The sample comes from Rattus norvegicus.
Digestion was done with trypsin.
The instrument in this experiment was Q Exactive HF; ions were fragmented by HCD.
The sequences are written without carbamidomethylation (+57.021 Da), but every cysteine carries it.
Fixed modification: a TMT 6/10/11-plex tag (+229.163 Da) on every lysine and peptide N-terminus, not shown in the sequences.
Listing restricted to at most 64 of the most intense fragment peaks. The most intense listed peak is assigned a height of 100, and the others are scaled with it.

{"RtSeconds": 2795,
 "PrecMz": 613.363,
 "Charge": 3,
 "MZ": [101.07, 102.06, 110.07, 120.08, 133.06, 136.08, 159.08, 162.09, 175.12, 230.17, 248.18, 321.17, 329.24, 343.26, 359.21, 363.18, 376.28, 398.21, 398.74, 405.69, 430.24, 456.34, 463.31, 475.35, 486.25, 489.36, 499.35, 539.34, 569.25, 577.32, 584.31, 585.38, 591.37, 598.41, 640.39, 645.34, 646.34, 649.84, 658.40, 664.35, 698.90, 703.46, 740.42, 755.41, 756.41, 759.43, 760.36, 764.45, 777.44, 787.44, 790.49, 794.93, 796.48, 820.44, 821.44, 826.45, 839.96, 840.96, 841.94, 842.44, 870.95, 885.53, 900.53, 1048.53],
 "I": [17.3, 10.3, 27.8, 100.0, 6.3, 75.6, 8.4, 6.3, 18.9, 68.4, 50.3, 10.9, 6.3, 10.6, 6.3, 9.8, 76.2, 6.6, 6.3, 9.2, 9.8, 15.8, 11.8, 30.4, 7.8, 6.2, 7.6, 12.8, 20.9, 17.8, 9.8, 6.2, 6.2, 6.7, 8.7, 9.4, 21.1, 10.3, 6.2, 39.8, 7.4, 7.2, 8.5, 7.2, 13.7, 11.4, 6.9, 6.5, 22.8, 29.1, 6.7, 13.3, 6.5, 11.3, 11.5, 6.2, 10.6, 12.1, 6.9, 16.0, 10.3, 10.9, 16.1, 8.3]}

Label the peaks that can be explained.
376.28: y1 +K
475.35: y2 +V
703.46: y4 +DI
790.49: y5 +S
499.35: b3 +GVI
598.41: b4 +V
885.53: b7 +ESA
796.48: b6-18
102.06: imm. E
136.08: imm. Y
230.17: intact tag

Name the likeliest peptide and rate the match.
GVIVESAYSDIVK
Estimated confidence: secure